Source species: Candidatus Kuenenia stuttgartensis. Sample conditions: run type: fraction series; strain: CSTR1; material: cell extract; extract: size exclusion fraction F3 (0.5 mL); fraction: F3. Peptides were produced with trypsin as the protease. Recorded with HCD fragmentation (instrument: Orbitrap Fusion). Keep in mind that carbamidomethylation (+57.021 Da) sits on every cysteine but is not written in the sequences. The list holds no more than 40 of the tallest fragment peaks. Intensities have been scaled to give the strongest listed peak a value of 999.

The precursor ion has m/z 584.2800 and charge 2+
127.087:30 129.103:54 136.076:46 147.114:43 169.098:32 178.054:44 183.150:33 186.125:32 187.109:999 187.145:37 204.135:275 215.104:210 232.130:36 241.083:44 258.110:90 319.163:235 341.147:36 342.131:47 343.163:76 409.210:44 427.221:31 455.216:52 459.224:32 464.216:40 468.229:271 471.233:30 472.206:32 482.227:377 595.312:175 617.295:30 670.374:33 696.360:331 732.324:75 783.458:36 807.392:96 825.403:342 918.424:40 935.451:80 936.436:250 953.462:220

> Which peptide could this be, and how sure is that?
DVQETLYDGK, very strong

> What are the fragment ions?
129.103: y1-H2O, 136.076: immonium Y, 147.114: y1, 186.125: y2-H2O, 187.109: a2, 204.135: y2, 215.104: b2, 258.110: internal-QE, 319.163: y3, 343.163: b3, 464.216: y4-H2O, 468.229: y8-H2O²⁺, 472.206: b4, 482.227: y4, 595.312: y5, 696.360: y6, 807.392: y7-H2O, 825.403: y7, 935.451: y8-H2O, 936.436: y8-NH3, 953.462: y8

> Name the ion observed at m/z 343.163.
Assignment for m/z 343.163: b3, i.e. the first 3 residues (DVQ), charge 1+.

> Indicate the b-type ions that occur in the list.
b2, b3 and b4.

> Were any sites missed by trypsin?
There are none.